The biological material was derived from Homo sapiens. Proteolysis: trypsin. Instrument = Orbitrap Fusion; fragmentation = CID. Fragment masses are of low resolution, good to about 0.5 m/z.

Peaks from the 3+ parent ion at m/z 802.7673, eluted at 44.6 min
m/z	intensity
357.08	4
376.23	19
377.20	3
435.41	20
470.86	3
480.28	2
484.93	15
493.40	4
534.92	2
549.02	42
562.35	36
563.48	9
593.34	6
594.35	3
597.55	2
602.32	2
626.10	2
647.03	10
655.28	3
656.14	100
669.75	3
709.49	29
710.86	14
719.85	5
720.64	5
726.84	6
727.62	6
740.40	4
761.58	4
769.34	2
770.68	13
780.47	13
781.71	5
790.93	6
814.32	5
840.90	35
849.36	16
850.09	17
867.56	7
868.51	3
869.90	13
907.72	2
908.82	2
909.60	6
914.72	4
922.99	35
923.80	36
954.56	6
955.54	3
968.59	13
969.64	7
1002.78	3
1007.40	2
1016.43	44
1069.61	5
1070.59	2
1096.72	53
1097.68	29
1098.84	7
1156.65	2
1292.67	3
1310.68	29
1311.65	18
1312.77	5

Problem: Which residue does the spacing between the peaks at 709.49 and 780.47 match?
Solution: With a residue mass of 71.04, alanine (A) matches the gap of 70.98.

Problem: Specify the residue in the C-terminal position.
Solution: Lysine (K)

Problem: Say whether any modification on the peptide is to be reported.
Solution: Yes. To be listed: a TMT 6/10/11-plex tag on the N-terminus and a TMT 6/10/11-plex tag on K17.

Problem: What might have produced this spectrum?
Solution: (tmt)-HLLFEVQPGSDSSAFWK(tmt) [99%]

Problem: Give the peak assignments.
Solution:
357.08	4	?
376.23	19	y1
377.20	3	y1 iso1
435.41	20	b5^2
470.86	3	?
480.28	2	b2
484.93	15	b6^2
493.40	4	?
534.92	2	?
549.02	42	b7^2
562.35	36	y2
563.48	9	y2 iso1
593.34	6	b3
594.35	3	b3 iso1
597.55	2	b8^2
602.32	2	?
626.10	2	b9^2
647.03	10	y10-H2O^2
655.28	3	?
656.14	100	y10^2
669.75	3	?
709.49	29	y3
710.86	14	y11-H2O^2
719.85	5	y11^2
720.64	5	?
726.84	6	b11^2
727.62	6	?
740.40	4	b4
761.58	4	?
769.34	2	y12^2
770.68	13	b12^2
780.47	13	y4
781.71	5	?
790.93	6	?
814.32	5	?
840.90	35	b14-NH3^2 or b14-H2O^2
849.36	16	b14^2
850.09	17	?
867.56	7	y5
868.51	3	y5 iso1
869.90	13	?
907.72	2	y14^2
908.82	2	?
909.60	6	?
914.72	4	?
922.99	35	b15^2
923.80	36	?
954.56	6	y6
955.54	3	y6 iso1
968.59	13	b6
969.64	7	b6 iso1
1002.78	3	?
1007.40	2	?
1016.43	44	b16^2
1069.61	5	y7
1070.59	2	y7 iso1
1096.72	53	b7
1097.68	29	b7 iso1
1098.84	7	?
1156.65	2	y8
1292.67	3	y10-H2O
1310.68	29	y10
1311.65	18	y10 iso1
1312.77	5	?

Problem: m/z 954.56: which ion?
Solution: The annotation at m/z 954.56 is y6, which stands for the last 6 residues (SSAFWK), charge 1+.

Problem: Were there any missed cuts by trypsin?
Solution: Missed cleavages: none.

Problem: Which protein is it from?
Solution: RING finger protein 141 (RNF141, Q8WVD5), residues 59 to 75.